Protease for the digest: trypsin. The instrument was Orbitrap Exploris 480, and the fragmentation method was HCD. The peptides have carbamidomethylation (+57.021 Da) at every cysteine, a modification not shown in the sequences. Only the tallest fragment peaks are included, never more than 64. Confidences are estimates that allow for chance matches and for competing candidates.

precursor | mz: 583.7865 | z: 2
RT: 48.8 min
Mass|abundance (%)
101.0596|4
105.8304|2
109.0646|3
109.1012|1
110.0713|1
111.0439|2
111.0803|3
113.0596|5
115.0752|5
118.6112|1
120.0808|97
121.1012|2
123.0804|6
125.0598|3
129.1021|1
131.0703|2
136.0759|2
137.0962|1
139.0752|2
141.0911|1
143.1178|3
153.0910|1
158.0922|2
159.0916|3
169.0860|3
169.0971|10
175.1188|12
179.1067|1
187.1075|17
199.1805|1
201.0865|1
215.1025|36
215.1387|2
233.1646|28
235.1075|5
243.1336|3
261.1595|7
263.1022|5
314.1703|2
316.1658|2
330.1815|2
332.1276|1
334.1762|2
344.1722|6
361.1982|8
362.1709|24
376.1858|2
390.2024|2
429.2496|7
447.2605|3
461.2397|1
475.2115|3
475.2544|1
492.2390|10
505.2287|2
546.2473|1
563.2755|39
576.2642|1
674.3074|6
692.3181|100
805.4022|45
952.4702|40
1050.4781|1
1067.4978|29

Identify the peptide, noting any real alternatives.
{"VDFIEAMWR": "99%"}

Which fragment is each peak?
120.0808 = immonium F; 158.0922 = y1-NH3; 159.0916 = immonium W; 175.1188 = y1; 187.1075 = a2; 201.0865 = int. EA; 215.1025 = b2; 215.1387 = int. IE-CO; 233.1646 = int. FI-CO; 235.1075 = int. DF-CO; 243.1336 = int. IE; 261.1595 = int. FI; 263.1022 = int. DF; 314.1703 = int. IEA; 332.1276 = int. EAM; 334.1762 = a3; 344.1722 = y2-NH3; 361.1982 = y2; 362.1709 = b3; 376.1858 = int. DFI; 390.2024 = int. FIE; 447.2605 = a4; 461.2397 = int. FIEA; 475.2115 = y3-NH3; 475.2544 = b4; 492.2390 = y3; 505.2287 = int. DFIE; 546.2473 = y4-NH3; 563.2755 = y4; 674.3074 = y5-H2O; 692.3181 = y5; 805.4022 = y6; 952.4702 = y7; 1050.4781 = y8-NH3; 1067.4978 = y8

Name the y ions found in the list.
y1, y2, y3, y4, y5, y6, y7 and y8.

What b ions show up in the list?
b2, b3 and b4.

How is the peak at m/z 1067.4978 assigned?
m/z 1067.4978 represents y8, namely the last 8 residues (DFIEAMWR), charge 1+.

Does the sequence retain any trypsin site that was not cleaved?
No.